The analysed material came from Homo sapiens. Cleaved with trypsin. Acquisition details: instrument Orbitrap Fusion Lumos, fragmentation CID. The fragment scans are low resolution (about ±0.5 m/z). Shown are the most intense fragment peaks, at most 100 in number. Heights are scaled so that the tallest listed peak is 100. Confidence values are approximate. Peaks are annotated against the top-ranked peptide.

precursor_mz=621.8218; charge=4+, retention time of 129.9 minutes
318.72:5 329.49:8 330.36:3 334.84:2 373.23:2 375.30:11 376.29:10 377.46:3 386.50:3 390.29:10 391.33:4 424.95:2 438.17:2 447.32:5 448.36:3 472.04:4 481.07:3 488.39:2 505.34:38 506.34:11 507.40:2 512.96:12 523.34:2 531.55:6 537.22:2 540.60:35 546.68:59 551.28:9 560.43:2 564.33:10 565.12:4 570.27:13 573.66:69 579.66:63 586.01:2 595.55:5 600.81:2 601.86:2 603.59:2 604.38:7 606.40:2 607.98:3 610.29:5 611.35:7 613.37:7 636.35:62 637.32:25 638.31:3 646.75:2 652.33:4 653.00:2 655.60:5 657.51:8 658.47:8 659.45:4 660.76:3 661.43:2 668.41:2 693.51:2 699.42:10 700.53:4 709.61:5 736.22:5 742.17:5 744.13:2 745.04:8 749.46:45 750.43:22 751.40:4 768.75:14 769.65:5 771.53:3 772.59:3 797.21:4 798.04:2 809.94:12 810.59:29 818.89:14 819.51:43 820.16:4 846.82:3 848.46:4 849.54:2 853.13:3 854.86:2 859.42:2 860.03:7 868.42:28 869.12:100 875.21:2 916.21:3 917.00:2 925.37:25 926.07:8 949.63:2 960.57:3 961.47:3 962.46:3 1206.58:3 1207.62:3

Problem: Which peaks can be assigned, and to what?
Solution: 390.29 = y3 +QSR | 505.34 = y4 +D | 636.35 = y5 +M | 749.46 = y6 +L | 375.30 = y6++ | 848.46 = y7 +V | 668.41 = b3 +[+229.1629]-WDH | 768.75 = b10++ | 512.96 = b10+++ | 818.89 = b11++ +T | 546.68 = b11+++ | 868.42 = b12++ +V | 579.66 = b12+++ | 925.37 = b13++ +L | 699.42 = b15+++ +MD | 809.94 = b11-H2O++ | 506.34 = y4 isotope | 637.32 = y5 isotope | 750.43 = y6 isotope | 849.54 = y7 isotope

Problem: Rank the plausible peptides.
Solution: [+229.1629]-WDHLQRPFPETVLMDQSR
Confidence: 99%

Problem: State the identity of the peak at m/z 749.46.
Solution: At m/z 749.46: y6, corresponding to the last 6 residues (LMDQSR), charge 1+.

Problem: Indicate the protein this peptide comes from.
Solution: T-complex protein 11-like protein 1 (TCP11L1, Q9NUJ3), residues 315 to 332.

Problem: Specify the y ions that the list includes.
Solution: y3, y4, y5, y6 and y7.